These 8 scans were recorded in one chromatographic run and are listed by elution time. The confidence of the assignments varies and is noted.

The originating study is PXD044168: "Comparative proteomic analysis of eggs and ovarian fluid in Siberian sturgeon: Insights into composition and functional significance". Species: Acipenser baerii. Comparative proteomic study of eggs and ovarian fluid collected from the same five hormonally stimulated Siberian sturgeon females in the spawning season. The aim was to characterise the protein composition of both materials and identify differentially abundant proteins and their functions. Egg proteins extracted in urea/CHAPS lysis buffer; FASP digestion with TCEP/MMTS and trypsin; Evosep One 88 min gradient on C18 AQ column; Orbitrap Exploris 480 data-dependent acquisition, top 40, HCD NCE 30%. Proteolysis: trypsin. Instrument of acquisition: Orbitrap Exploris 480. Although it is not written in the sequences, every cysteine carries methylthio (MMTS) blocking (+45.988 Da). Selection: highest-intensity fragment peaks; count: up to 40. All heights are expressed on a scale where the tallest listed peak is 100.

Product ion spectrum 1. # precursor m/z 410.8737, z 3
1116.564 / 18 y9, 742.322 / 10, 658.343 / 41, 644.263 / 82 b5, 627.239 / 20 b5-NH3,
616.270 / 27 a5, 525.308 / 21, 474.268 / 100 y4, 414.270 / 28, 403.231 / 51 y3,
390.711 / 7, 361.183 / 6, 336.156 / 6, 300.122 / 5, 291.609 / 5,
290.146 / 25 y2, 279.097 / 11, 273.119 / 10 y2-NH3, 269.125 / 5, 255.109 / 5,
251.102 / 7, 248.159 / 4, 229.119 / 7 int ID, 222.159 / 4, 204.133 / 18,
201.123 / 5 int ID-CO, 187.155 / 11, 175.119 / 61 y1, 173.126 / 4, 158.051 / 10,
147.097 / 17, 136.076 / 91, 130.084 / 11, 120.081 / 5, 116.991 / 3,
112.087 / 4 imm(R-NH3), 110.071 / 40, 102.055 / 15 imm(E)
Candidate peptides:
1. NDREEIAIDR (confident)
Modifications: none; Chemical formula: C49H83N17O20; Calculated mass: 1229.6000 Da; Precursor error: -0.6 ppm; Residues whose order the peaks leave open: D2-E5

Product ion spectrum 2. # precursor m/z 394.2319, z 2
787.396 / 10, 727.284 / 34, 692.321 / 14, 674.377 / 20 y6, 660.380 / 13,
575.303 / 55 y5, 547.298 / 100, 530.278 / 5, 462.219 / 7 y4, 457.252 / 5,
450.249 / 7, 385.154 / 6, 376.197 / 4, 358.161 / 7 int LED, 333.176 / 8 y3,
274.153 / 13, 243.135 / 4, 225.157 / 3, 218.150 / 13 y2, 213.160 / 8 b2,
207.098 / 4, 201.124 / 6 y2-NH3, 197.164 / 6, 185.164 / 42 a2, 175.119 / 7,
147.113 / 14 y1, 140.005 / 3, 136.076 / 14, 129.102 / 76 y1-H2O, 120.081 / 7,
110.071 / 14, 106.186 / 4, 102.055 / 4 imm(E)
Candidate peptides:
1. LVLEDAK (confident)
Modifications: none; Chemical formula: C35H62N8O12; Calculated mass: 786.4487 Da; Precursor error: +0.7 ppm; Residues whose order the peaks leave open: none

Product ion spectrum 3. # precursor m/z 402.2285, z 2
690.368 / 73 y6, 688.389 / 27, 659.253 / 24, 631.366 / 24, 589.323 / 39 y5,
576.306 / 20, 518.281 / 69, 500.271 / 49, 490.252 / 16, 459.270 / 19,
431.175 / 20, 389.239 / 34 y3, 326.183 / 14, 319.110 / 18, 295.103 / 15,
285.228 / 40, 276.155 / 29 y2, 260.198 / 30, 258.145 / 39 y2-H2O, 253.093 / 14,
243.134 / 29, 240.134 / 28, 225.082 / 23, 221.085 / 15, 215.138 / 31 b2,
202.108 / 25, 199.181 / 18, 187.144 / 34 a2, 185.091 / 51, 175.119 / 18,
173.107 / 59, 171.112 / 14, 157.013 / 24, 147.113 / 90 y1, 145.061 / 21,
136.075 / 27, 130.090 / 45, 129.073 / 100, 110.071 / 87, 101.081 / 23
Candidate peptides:
1. LTEALEK (likely)
2. ITVDDIK (unlikely)

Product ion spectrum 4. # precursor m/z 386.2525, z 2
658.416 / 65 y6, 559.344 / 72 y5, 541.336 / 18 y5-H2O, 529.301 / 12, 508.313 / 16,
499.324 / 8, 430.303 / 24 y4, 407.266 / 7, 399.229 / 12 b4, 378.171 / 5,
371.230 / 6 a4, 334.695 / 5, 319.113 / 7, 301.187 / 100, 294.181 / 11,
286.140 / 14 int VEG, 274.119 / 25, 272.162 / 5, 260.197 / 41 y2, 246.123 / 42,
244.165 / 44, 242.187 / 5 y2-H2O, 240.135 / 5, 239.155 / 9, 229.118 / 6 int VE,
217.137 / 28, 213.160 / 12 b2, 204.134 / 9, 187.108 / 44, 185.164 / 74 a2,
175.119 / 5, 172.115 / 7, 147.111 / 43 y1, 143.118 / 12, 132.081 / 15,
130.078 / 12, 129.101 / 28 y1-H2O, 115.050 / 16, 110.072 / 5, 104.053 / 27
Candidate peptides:
1. IVEGILK (likely)
2. IVDAILK (unlikely)

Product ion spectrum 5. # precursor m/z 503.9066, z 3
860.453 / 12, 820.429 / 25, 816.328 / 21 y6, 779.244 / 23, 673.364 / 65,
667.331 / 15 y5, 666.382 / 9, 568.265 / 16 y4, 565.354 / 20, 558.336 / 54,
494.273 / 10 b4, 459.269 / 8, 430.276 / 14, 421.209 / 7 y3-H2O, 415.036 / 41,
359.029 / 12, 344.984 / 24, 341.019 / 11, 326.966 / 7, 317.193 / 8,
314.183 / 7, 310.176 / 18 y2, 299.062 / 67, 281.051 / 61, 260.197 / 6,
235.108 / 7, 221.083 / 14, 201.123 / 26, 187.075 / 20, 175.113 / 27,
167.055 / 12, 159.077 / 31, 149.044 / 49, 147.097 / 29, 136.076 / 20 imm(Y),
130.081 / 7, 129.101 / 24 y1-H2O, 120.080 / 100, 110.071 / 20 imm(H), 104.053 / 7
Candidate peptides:
1. HKLDVTCVEEYK (probable)
Modifications: only the fixed ones; Chemical formula: C65H104N16O21S2; Calculated mass: 1508.7003 Da; Precursor error: -1.6 ppm; Residues whose order the peaks leave open: H1-D4, V5-T6, Y11-K12
Looks chimeric with: DAFDGAIAAR/2 at m/z 503.75, with y3 317.193, y4 430.276, y6 558.336, y7 673.364, y8 820.429

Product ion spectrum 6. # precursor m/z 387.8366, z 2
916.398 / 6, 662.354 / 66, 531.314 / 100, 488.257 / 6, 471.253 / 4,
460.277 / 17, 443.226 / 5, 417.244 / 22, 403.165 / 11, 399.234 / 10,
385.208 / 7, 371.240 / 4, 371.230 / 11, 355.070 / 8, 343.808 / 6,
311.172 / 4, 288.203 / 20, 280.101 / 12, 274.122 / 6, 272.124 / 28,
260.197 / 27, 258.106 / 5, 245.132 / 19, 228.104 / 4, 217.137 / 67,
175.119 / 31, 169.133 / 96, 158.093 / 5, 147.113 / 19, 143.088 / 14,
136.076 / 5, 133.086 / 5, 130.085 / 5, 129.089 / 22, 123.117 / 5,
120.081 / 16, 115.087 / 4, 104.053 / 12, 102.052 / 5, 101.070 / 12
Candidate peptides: unknown

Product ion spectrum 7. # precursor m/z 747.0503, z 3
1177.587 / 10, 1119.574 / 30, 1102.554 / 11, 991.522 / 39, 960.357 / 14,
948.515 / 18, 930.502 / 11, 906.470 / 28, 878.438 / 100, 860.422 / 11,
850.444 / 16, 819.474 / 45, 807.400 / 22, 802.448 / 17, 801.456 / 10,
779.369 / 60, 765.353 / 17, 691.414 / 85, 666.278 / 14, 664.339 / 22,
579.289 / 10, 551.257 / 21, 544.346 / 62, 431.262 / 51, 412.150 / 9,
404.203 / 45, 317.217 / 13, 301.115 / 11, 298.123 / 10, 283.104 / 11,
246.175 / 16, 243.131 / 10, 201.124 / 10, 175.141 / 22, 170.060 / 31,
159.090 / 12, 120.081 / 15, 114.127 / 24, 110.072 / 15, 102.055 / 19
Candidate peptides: unassigned

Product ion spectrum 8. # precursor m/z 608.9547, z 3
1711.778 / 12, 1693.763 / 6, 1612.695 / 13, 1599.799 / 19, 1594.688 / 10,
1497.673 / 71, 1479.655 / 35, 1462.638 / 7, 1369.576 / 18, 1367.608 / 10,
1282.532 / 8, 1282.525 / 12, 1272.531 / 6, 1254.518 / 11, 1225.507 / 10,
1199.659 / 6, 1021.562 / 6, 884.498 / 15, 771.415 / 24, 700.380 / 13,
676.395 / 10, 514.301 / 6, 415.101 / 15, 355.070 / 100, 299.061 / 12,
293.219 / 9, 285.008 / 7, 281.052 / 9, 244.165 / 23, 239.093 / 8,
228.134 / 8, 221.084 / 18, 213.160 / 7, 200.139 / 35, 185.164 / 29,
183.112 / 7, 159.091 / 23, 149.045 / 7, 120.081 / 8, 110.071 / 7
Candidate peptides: none found